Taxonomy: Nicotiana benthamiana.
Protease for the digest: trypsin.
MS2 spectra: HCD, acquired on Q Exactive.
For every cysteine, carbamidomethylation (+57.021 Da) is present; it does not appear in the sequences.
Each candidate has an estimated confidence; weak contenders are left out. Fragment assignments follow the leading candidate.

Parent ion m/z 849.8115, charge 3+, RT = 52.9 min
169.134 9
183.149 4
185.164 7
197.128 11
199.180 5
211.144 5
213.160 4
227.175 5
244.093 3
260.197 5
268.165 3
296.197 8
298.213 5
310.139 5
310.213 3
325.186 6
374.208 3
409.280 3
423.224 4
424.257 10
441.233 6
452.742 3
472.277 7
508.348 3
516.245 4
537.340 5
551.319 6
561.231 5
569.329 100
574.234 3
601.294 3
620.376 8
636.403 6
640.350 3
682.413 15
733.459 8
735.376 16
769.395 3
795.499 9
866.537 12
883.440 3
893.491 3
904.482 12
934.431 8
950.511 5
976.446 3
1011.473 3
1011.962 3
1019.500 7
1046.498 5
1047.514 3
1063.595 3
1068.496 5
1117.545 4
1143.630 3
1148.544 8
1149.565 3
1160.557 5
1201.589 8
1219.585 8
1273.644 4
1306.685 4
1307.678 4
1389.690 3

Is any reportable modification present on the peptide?
No, none to report.

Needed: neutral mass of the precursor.
Subtract 1.00728 from the m/z and multiply the result by 3: 2546.413 Da.

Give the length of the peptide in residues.
Number of residues: 24.

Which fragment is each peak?
y2 +LK (260.197); y4 +PD (472.277); y5 +P (569.329); y6 +I (682.413); y7 +I (795.499); y8 +A (866.537); y10 +NY (1143.630); b2 +LV (213.160); b3 +P (310.213); b4 +V (409.280); b5 +V (508.348); b7 +GA (636.403); b8 +P (733.459); y5-H2O (551.319); a2 (185.164); internal VP-CO (169.134); internal IP-CO (183.149); internal VP (197.128); internal II-CO (199.180); internal IP (211.144); internal II (227.175); internal EN (244.093); internal APV (268.165); internal VPV (296.197); internal AII (298.213); internal PPD (310.139); internal VGAP (325.186); internal IPPD (423.224); internal PVVGA (424.257); internal PVICGL (640.350)

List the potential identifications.
LVPVVGAPVICGLENYAIIPPDLK
Conf.: 99%

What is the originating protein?
Receptor-like protein 4 (LOC107831680, A0A1S4DNF7, Nicotiana tabacum), residues 351 to 374.

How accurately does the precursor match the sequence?
The mass error is -2.2 ppm, as the calculated m/z is 849.8133.

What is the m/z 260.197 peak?
That's y2 at m/z 260.197, in other words the last 2 residues (LK), charge 1+.

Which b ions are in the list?
b2, b3, b4, b5, b7 and b8.